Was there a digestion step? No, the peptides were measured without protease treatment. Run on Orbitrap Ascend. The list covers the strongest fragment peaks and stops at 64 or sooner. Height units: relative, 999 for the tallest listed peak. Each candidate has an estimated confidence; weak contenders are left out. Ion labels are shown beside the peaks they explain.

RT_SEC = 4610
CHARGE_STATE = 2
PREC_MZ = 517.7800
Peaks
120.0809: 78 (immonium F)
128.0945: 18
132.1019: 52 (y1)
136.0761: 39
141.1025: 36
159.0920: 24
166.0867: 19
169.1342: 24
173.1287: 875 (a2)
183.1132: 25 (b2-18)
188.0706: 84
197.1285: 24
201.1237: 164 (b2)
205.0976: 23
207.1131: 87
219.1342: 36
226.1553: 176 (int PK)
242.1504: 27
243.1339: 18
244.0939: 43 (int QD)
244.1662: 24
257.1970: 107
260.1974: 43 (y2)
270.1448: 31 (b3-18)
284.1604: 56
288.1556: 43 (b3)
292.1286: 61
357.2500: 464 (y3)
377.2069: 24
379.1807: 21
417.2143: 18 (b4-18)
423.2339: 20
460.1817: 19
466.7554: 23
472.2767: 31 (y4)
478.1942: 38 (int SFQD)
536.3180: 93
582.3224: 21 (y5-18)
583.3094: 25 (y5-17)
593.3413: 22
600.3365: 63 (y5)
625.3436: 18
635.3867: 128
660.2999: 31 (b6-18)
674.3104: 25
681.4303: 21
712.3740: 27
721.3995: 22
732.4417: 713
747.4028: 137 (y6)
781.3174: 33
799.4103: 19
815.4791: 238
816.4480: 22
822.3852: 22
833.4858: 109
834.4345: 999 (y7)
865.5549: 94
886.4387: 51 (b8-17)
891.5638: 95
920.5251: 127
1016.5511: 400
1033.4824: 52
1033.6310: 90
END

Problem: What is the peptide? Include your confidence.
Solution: SLSFQDPKL
Estimated confidence: firm, 99%

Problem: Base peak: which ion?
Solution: m/z 834.4345 is assigned as y7, that is, the last 7 residues (SFQDPKL), charge 1+.

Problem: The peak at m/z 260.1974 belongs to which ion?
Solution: m/z 260.1974 corresponds to y2, i.e. the last 2 residues (KL), charge 1+.

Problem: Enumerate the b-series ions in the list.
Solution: b2 and b3.

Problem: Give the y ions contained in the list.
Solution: y1, y2, y3, y4, y5, y6 and y7.